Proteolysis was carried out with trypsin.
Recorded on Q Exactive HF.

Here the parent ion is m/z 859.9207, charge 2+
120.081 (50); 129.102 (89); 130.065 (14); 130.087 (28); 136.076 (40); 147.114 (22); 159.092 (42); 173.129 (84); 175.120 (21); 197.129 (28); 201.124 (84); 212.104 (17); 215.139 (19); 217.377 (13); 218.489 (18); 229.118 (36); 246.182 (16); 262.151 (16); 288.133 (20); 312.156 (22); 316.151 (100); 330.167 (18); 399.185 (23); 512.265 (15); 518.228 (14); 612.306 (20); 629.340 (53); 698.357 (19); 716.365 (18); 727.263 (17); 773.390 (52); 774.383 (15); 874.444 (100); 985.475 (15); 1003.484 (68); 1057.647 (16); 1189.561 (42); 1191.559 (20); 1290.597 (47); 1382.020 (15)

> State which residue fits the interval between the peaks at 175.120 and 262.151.
A residue mass of 87.032, that of serine (S), matches the observed gap of 87.031.

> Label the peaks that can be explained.
| m/z | ion |
|---|---|
| 175.120 | y1+ |
| 262.151 | y2+ |
| 629.340 | y6+ |
| 773.390 | y8+ |
| 874.444 | y9+ |
| 1189.561 | y11+ |
| 1290.597 | y12+ |
| 201.124 | b2+ |
| 316.151 | b3+ |
| 716.365 | b6+ |
| 1003.484 | b9+ |
| 612.306 | y6-NH3+ |
| 512.265 | b5-H2O+ |
| 698.357 | b6-H2O+ |
| 985.475 | b9-H2O+ |
| 173.129 | a2+ |
| 197.129 | int(LT-H2O) |
| 212.104 | int(PN) |
| 215.139 | int(LT) |
| 229.118 | int(LD) |
| 288.133 | int(TW) |
| 312.156 | int(DLT-H2O) |
| 330.167 | int(DLT) |
| 518.228 | int(TWET) |
| 159.092 | imm W |

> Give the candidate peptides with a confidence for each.
SLDLTWETGSPNGVSR
Match probability: 99%

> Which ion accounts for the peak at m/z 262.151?
It is y2+ at m/z 262.151: the last 2 residues (SR), charge 1+.

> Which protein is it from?
Laccase abr2 (abr2, E9RBR0, Aspergillus fumigatus), residues 23 to 38; number of other genes with the same peptide: 6.

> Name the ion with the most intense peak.
The peak at m/z 874.444 is assigned to y9+, which represents the last 9 residues (TGSPNGVSR), charge 1+.

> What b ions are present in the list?
b2, b3, b6 and b9.